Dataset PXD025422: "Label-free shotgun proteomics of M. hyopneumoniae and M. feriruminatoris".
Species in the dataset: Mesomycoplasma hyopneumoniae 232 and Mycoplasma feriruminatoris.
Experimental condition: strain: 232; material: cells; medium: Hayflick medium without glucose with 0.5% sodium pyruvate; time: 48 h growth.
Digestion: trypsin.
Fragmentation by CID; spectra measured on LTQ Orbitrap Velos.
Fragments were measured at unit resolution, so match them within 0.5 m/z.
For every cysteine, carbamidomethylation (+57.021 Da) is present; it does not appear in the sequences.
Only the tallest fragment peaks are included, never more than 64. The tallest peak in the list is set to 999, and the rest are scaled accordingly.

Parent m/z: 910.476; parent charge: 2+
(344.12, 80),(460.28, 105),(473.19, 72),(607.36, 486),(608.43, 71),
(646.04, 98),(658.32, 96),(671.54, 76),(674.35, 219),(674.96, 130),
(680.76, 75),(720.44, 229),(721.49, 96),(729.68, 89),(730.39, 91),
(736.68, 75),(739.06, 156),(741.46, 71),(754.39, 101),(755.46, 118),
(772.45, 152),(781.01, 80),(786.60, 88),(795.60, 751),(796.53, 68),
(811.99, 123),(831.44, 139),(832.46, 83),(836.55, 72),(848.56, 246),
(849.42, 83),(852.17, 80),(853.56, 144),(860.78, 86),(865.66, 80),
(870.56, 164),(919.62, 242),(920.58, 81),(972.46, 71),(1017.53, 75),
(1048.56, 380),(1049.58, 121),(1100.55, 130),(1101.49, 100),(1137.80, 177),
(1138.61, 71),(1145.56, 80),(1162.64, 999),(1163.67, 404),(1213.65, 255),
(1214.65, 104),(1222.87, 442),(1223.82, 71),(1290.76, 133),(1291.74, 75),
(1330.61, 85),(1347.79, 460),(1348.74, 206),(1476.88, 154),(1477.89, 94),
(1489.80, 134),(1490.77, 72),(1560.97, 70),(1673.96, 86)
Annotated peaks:
460.28 → y(4)
607.36 → y(5) +F
720.44 → y(6) +I
848.56 → y(7) +Q
919.62 → y(8) +A
1048.56 → y(9) +E
1162.64 → y(10) +N
1290.76 → y(11) +K
646.04 → y(11)²⁺
1347.79 → y(12) +G
674.35 → y(12)²⁺
1476.88 → y(13) +E
739.06 → y(13)²⁺
795.60 → y(14)²⁺ +L
344.12 → b(3) +TEL
473.19 → b(4) +E
658.32 → b(6) +GK
772.45 → b(7) +N
972.46 → b(9) +EA
1100.55 → b(10) +Q
1213.65 → b(11) +I
1489.80 → b(13) +FE
1560.97 → b(14) +A
781.01 → b(14)²⁺
1673.96 → b(15) +L
831.44 → y(7)-NH3
1145.56 → y(10)-NH3
786.60 → y(14)-H2O²⁺
754.39 → b(7)-H2O
755.46 → b(7)-NH3
608.43 → y(5) 13C
721.49 → y(6) 13C
832.46 → y(7)-NH3 13C
849.42 → y(7) 13C
920.58 → y(8) 13C
1049.58 → y(9) 13C
1101.49 → b(10) 13C
1163.67 → y(10) 13C
1214.65 → b(11) 13C
1291.74 → y(11) 13C
1348.74 → y(12) 13C
1477.89 → y(13) 13C
1490.77 → b(13) 13C
Interpretation: TELEGKNEAQIFEALK, 99%
Calculated mass: 1818.9363 Da
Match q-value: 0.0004
Protein match: Protein p97 cilium adhesin (P97, Q601L9)
Location: 703-718
Neutral mass: 1818.937 Da